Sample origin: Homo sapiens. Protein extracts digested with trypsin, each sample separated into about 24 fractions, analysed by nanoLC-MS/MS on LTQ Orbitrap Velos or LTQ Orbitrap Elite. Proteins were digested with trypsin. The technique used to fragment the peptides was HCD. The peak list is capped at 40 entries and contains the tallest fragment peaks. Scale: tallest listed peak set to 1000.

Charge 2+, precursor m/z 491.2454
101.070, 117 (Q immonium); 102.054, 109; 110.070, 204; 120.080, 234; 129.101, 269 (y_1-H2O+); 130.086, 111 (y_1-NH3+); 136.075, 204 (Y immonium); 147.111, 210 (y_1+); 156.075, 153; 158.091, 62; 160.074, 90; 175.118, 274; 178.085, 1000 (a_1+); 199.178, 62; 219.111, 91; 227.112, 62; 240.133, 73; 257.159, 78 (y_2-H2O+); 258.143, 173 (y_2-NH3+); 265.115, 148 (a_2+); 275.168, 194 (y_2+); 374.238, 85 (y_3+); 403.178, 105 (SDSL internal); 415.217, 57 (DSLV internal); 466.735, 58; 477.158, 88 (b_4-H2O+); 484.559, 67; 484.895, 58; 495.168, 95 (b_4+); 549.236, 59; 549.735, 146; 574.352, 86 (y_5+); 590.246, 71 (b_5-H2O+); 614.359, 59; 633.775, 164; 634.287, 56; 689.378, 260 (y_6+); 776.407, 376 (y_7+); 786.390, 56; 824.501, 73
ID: [Acetyl]-YSDSLVQK (confidence 99%)
Modified residues: acetylation on the N-terminus
Chemical formula: C43H68N10O16
Calculated monoisotopic mass: 980.4815 Da
Share of listed intensity explained: 63%
Backbone bonds with an ion: 7 of 7
Protein match: DNA mismatch repair protein Msh6 (MSH6, P52701)
Residues: 469-476
Precursor neutral mass: 980.476 Da